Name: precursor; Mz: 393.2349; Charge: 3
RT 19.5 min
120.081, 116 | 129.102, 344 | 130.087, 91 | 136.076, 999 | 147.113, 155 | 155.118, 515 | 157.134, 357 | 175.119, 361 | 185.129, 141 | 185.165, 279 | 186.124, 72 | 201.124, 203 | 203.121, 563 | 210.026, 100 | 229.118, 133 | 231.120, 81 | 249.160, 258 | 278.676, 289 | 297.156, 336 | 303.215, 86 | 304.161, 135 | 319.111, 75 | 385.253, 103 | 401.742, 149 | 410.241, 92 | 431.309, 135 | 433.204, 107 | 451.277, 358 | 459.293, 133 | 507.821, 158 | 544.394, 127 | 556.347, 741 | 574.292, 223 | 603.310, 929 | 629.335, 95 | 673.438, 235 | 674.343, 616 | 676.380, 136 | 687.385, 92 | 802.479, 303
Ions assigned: 175.119 y1+ +R, 303.215 y2+ +K, 431.309 y3+ +K, 544.394 y4+ +I, 673.438 y5+ +E, 802.479 y6+ +E, 401.742 y6++, 451.277 y7++ +V, 507.821 y8++ +L, 249.160 a2+, 136.076 Y immonium
Shortlist:
1. YLVEEIKKR | firm
Modified residues: none; Chemical formula: C54H92N14O15; Calculated mass: 1176.6867 Da; Precursor mass error: -3.2 ppm; Intensity explained: 30%; Cleavages seen: 8 of 8; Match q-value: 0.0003; Source protein: Cysteine sulfinic acid decarboxylase (Csad, Q9DBE0); Location: 390-398; Residues the ladder does not order: none

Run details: The sample was sourced from Mus musculus. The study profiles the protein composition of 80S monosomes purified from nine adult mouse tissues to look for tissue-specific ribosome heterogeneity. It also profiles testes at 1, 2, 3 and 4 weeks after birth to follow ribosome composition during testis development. Conditions of this sample: material: kidney; time: adult; extract: 80S ribosome (monosome) proteins. Proteins were subjected to digestion with trypsin. Instrument and fragmentation method: Orbitrap Fusion Lumos, HCD.